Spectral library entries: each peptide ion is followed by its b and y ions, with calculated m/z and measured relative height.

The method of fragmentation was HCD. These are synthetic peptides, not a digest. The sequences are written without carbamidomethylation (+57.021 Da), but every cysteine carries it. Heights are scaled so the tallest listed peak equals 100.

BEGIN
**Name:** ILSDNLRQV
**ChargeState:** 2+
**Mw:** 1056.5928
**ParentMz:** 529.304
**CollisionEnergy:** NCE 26
[118.086, 2] <y1>,
[227.175, 31] <b2>,
[246.145, 1] <y2>,
[314.207, 3] <b3>,
[372.704, 1] <y6^2>,
[402.246, 5] <y3>,
[406.735, 1] <b7^2>,
[416.220, 2] <y7^2>,
[429.234, 1] <b4>,
[470.764, 2] <b8^2>,
[472.762, 6] <y8^2>,
[515.330, 3] <y4>,
[543.277, 1] <b5>,
[629.373, 7] <y5>,
[656.361, 1] <b6>,
[744.400, 9] <y6>,
[812.462, 2] <b7>,
[831.432, 100] <y7>,
[944.516, 14] <y8>
END

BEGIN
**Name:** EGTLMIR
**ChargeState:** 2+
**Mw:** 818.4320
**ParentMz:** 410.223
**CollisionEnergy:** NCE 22
[175.119, 23] <y1>,
[187.071, 3] <b2>,
[266.667, 5] <y4^2>,
[288.119, 2] <b3>,
[288.203, 64] <y2>,
[317.191, 3] <y5^2>,
[419.243, 100] <y3>,
[532.328, 23] <y4>,
[633.375, 9] <y5>,
[690.397, 4] <y6>
END

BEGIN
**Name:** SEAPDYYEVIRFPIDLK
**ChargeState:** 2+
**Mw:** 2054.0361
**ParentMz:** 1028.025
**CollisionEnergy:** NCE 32
[147.113, 41] <y1>,
[217.082, 100] <b2>,
[260.197, 100] <y2>,
[288.119, 35] <b3>,
[375.224, 31] <y3>,
[385.172, 2] <b4>,
[488.308, 2] <y4>,
[500.199, 4] <b5>,
[550.845, 1] <y9^2>,
[585.361, 29] <y5>,
[615.366, 1] <y10^2>,
[662.314, 1] <b11^2>,
[663.262, 9] <b6>,
[696.898, 3] <y11^2>,
[732.429, 18] <y6>,
[778.430, 19] <y12^2>,
[826.325, 4] <b7>,
[835.943, 3] <y13^2>,
[884.469, 55] <y14^2>,
[888.530, 30] <y7>,
[919.988, 21] <y15^2>,
[954.973, 1] <b16^2>,
[955.368, 4] <b8>,
[1001.614, 25] <y8>,
[1054.436, 2] <b9>,
[1100.683, 23] <y9>,
[1167.520, 1] <b10>,
[1229.725, 28] <y10>,
[1323.622, 9] <b11>,
[1392.789, 29] <y11>,
[1470.690, 4] <b12>,
[1555.852, 10] <y12>,
[1670.879, 7] <y13>,
[1680.827, 3] <b14>,
[1767.932, 14] <y14>,
[1795.854, 17] <b15>,
[1838.969, 2] <y15>,
[1908.938, 1] <b16>
END

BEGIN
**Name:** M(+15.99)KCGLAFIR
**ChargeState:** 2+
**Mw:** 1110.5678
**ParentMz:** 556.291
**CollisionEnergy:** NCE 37
[175.119, 23] <y1>,
[276.138, 12] <b2>,
[288.203, 5] <y2>,
[418.726, 1] <y7^2>,
[435.271, 9] <y3>,
[436.168, 5] <b3>,
[482.773, 7] <y8^2>,
[493.190, 1] <b4>,
[506.309, 21] <y4>,
[606.274, 1] <b5>,
[619.393, 9] <y5>,
[676.414, 60] <y6>,
[836.445, 100] <y7>,
[964.540, 7] <y8>
END

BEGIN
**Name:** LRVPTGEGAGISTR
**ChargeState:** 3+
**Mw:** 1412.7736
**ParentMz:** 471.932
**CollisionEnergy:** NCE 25
[175.119, 3] <y1>,
[233.660, 1] <b4^2>,
[238.645, 4] <y4^2>,
[267.156, 2] <y5^2>,
[270.192, 4] <b2>,
[276.167, 4] <y2>,
[284.184, 1] <b5^2>,
[302.674, 2] <y6^2>,
[312.695, 1] <b6^2>,
[331.185, 2] <y7^2>,
[363.199, 55] <y3>,
[369.261, 7] <b3>,
[377.216, 11] <b7^2>,
[405.727, 19] <b8^2>,
[441.246, 13] <b9^2>,
[469.756, 6] <b10^2>,
[476.283, 18] <y4>,
[523.267, 1] <y11^2>,
[526.298, 1] <b11^2>,
[533.304, 100] <y5>,
[567.361, 13] <b5>,
[572.801, 1] <y12^2>,
[604.341, 13] <y6>,
[620.338, 1] <b13^2>,
[624.383, 15] <b6>,
[650.852, 1] <y13^2>,
[661.363, 32] <y7>,
[753.425, 21] <b7>,
[790.405, 2] <y8>,
[810.447, 35] <b8>,
[847.427, 3] <y9>,
[881.484, 7] <b9>,
[938.505, 16] <b10>,
[948.474, 1] <y10>
END

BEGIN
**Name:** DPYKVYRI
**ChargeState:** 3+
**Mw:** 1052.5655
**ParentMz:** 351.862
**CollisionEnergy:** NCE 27
[132.102, 7] <y1>,
[213.087, 6] <b2>,
[226.137, 2] <y3^2>,
[275.671, 4] <y4^2>,
[288.203, 24] <y2>,
[339.719, 37] <y5^2>,
[376.150, 3] <b3>,
[421.250, 41] <y6^2>,
[451.266, 100] <y3>,
[469.777, 17] <y7^2>,
[550.335, 95] <y4>,
[678.430, 46] <y5>,
[841.493, 18] <y6>
END

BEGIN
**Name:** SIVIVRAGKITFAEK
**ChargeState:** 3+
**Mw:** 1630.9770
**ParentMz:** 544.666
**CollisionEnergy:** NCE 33
[147.113, 15] <y1>,
[201.123, 27] <b2>,
[276.155, 5] <y2>,
[300.192, 5] <b3>,
[347.193, 5] <y3>,
[494.261, 4] <y4>,
[512.344, 1] <b5>,
[560.827, 1] <y10^2>,
[595.309, 5] <y5>,
[610.362, 15] <y11^2>,
[666.904, 39] <y12^2>,
[716.438, 100] <y13^2>,
[772.980, 1] <y14^2>
END

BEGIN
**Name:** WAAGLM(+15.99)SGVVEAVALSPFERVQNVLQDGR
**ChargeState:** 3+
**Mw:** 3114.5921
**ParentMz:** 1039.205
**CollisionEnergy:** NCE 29
[175.119, 4] <y1>,
[232.140, 60] <y2>,
[258.124, 71] <b2>,
[329.161, 34] <b3>,
[347.167, 2] <y3>,
[386.182, 22] <b4>,
[475.226, 2] <y4>,
[499.266, 34] <b5>,
[588.310, 3] <y5>,
[592.828, 6] <y10^2>,
[646.302, 17] <b6>,
[657.350, 2] <y11^2>,
[733.334, 5] <b7>,
[779.410, 26] <y13^2>,
[790.355, 4] <b8>,
[801.421, 3] <y7>,
[822.926, 38] <y14^2>,
[879.468, 21] <y15^2>,
[889.424, 9] <b9>,
[914.987, 44] <y16^2>,
[929.480, 2] <y8>,
[964.521, 29] <y17^2>,
[988.492, 8] <b10>,
[1000.040, 43] <y18^2>,
[1028.548, 2] <y9>,
[1064.561, 69] <y19^2>,
[1114.095, 98] <y20^2>,
[1117.535, 3] <b11>,
[1163.629, 21] <y21^2>,
[1188.572, 2] <b12>,
[1192.140, 61] <y22^2>,
[1235.656, 100] <y23^2>,
[1287.640, 2] <b13>,
[1309.174, 66] <y24^2>,
[1365.716, 12] <y25^2>,
[1394.227, 39] <y26^2>,
[1429.745, 29] <y27^2>,
[1465.264, 5] <y28^2>
END

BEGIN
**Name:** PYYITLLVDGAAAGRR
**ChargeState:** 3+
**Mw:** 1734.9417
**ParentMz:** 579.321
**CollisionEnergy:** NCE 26
[175.119, 8] <y1>,
[261.123, 29] <b2>,
[387.204, 7] <y8^2>,
[424.187, 9] <b3>,
[436.738, 4] <y9^2>,
[493.281, 7] <y10^2>,
[537.271, 7] <b4>,
[549.823, 9] <y11^2>,
[600.346, 37] <y12^2>,
[601.353, 5] <y6>,
[656.888, 33] <y13^2>,
[738.420, 100] <y14^2>,
[773.401, 9] <y8>,
[819.952, 31] <y15^2>
END

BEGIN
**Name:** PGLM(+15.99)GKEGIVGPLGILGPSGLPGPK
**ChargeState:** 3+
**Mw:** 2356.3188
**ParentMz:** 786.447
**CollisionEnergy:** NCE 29
[147.113, 23] <y1>,
[155.081, 18] <b2>,
[244.166, 11] <y2>,
[268.166, 21] <b3>,
[301.187, 6] <y3>,
[376.719, 16] <y8^2>,
[398.240, 53] <y4>,
[415.201, 9] <b4>,
[528.281, 9] <b11^2>,
[600.317, 7] <b6>,
[633.350, 12] <b13^2>,
[655.377, 7] <y7>,
[661.860, 38] <b14^2>,
[718.403, 32] <b15^2>,
[752.430, 53] <y8>,
[774.945, 13] <b16^2>,
[803.455, 12] <b17^2>,
[809.452, 100] <y9>,
[899.466, 13] <b9>,
[922.536, 60] <y10>,
[998.534, 19] <b10>,
[1055.555, 11] <b11>,
[1092.641, 20] <y12>
END

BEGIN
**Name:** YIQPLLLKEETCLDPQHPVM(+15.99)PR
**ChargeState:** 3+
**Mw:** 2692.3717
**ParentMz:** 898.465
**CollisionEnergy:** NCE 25
[277.155, 26] <b2>,
[376.697, 11] <y6^2>,
[405.213, 36] <b3>,
[489.253, 100] <y8^2>,
[615.328, 45] <y5>,
[728.434, 11] <b6>,
[752.387, 16] <y6>,
[862.890, 9] <y14^2>,
[926.938, 12] <y15^2>,
[977.499, 11] <y8>,
[983.480, 18] <y16^2>,
[1040.022, 34] <y17^2>,
[1040.033, 34] <b17^2>,
[1145.090, 91] <y19^2>,
[1209.119, 13] <y20^2>,
[1716.888, 33] <b14>
END

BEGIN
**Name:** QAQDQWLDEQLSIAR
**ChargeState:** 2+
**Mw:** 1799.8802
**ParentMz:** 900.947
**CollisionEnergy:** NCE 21
[175.119, 20] <y1>,
[200.103, 8] <b2>,
[246.156, 60] <y2>,
[328.162, 16] <b3>,
[359.240, 26] <y3>,
[443.188, 24] <b4>,
[446.272, 72] <y4>,
[559.356, 29] <y5>,
[571.247, 20] <b5>,
[615.828, 2] <y10^2>,
[679.857, 5] <y11^2>,
[687.415, 27] <y6>,
[737.370, 4] <y12^2>,
[757.326, 19] <b6>,
[801.400, 36] <y13^2>,
[816.457, 35] <y7>,
[836.918, 9] <y14^2>,
[870.410, 20] <b7>,
[931.484, 100] <y8>,
[985.437, 10] <b8>,
[1044.568, 92] <y9>,
[1114.480, 6] <b9>,
[1230.648, 67] <y10>,
[1242.539, 7] <b10>,
[1355.623, 11] <b11>,
[1358.706, 17] <y11>,
[1442.655, 4] <b12>,
[1473.733, 23] <y12>,
[1555.739, 4] <b13>,
[1601.792, 7] <y13>,
[1626.776, 4] <b14>
END